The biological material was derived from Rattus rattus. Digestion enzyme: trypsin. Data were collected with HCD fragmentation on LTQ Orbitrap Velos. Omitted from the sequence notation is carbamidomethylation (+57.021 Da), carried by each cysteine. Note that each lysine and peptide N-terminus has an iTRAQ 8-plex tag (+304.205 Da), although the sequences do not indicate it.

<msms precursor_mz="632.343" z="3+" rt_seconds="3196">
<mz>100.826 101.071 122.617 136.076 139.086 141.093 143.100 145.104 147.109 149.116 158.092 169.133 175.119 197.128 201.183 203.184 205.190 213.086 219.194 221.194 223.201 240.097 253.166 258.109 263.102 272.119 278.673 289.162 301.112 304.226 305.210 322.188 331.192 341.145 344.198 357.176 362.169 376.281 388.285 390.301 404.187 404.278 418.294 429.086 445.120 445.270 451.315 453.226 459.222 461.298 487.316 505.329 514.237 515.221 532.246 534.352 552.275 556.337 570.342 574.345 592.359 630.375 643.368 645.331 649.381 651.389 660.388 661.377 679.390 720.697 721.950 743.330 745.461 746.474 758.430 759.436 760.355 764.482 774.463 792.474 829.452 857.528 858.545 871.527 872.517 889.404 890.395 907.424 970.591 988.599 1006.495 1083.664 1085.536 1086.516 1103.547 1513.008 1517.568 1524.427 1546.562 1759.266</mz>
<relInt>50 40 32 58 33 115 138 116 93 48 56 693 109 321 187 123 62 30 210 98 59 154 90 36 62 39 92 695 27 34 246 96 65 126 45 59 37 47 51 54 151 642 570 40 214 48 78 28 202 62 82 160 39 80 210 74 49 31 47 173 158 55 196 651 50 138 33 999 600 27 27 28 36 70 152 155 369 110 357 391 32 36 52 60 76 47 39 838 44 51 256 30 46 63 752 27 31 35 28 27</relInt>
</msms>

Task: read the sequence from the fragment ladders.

The precursor at m/z 632.343 with charge 3+ has a neutral mass of 1894.007 Da.

The y-ion series, read from the C-terminus, with a start of 19.018 (water plus a proton):
y1 175.119: +156.101 = R
y ion 289.162: +114.043 = perhaps N, or G + G
y ion 404.187: +115.025 = D
y ion 532.246: +128.059 = Q
y ion 645.331: +113.085 = L/I
y ion 760.355: +115.024 = D
y ion 907.424: +147.069 = F
y ion 1006.495: +99.071 = V
y ion 1103.547: +97.052 = P
Whole peptide (MH+) minus the last y ion: 791.47 = an open gap

b series | from N-terminus | start H+ (1.007):
b1 404.278: +403.271 = V with the terminal +304.21
b2 505.329: +101.051 = T
b3 592.359: +87.030 = S
b4 679.390: +87.031 = S
b5 792.474: +113.084 = L/I
b7 988.599: +196.125 = maybe P + V; order not shown

Putting the steps together: VTSSLPVFDLQD[114.043]R. This is not a full sequence. L = Leu or Ile.

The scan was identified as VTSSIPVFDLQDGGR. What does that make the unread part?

114.043 Da is GG, whose residues add up to 114.043.
Calculated mass 1894.010 Da; observed 1894.007 Da.

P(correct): 99%
Assigned peaks: 101.071 = immonium Q; 158.092 = y1-NH3; 169.133 = internal-PV-CO; 175.119 = y1; 197.128 = internal-PV; 263.102 = internal-FD; 289.162 = y3; 301.112 = internal-QDG; 305.210 = cleaved tag; 344.198 = internal-PVF; 357.176 = internal-DLQ; 362.169 = internal-VFD; 376.281 = a1; 404.187 = y4; 404.278 = b1; 459.222 = internal-PVFD; 487.316 = b2-H2O; 505.329 = b2; 514.237 = y5-H2O; 515.221 = y5-NH3; 532.246 = y5; 552.275 = y10^2; 574.345 = b3-H2O; 592.359 = b3; 645.331 = y6; 651.389 = a4; 661.377 = b4-H2O; 679.390 = b4; 743.330 = y7-NH3; 760.355 = y7; 764.482 = a5; 774.463 = b5-H2O; 792.474 = b5; 889.404 = y8-H2O; 890.395 = y8-NH3; 907.424 = y8; 970.591 = b7-H2O; 988.599 = b7; 1006.495 = y9; 1085.536 = y10-H2O; 1086.516 = y10-NH3; 1103.547 = y10